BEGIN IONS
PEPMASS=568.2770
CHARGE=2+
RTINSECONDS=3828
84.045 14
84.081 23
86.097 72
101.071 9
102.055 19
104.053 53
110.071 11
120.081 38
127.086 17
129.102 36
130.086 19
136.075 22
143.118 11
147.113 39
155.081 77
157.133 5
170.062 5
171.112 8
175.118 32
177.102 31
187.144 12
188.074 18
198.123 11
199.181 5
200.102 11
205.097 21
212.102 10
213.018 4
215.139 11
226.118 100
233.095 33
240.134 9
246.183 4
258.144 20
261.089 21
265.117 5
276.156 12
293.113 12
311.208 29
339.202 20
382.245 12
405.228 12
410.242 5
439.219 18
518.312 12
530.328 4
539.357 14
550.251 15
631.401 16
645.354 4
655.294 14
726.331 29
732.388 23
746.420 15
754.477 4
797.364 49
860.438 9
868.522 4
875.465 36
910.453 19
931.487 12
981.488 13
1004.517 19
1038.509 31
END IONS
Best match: MEEDLLMVR
Match confidence: 0.99
Molecular formula: C47H82N12O16S2; Calculated monoisotopic mass: 1134.5413 Da; Mass error: -1.6 ppm; Bonds covered: 7 of 8; Neutral mass: 1134.539 Da; Order not fixed by the main ion series: M7-V8
Annotation:
- 86.097: imm L/I
- 104.053: imm M
- 875.465: y7
- 233.095: a2
- 175.118: y1
- 261.089: b2
- 102.055: imm E
- 1004.517: y8
- 631.401: y5
- 746.420: y6
- 84.045: imm E-H2O
- 405.228: y3
- 518.312: y4

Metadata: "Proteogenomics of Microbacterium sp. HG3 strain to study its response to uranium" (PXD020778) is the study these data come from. Sample species: Microbacterium sp. Experimental condition: strain: HG3. Protein digestion was performed with trypsin. MS used: Q Exactive HF.